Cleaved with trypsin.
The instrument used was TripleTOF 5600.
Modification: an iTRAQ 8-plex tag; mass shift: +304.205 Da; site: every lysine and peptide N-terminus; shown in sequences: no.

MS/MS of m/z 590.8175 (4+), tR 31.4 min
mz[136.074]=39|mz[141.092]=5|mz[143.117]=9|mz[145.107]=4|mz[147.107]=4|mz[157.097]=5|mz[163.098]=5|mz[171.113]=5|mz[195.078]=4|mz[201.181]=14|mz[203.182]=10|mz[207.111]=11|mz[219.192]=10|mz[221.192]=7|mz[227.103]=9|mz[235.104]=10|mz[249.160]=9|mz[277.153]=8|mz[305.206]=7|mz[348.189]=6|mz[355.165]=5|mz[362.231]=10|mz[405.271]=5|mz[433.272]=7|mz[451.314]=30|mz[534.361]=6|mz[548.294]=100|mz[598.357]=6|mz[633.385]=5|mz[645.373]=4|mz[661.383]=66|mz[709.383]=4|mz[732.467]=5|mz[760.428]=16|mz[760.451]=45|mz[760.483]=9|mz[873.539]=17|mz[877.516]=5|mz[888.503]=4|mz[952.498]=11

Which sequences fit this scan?
GADLVIYAVDSPEQM(+15.99)K (firm)

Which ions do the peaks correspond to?
mz,ion
451.314,y1
598.357,y2
952.498,y5
362.231,b1
433.272,b2
548.294,b3
661.383,b4
760.451,b5
873.539,b6
709.383,y3-NH3
888.503,y5-CH4SO
405.271,a2
633.385,a4
143.117,int AV-CO
171.113,int AV
227.103,int PE
249.160,int IY-CO
277.153,int IY
348.189,int IYA
136.074,Imm-Y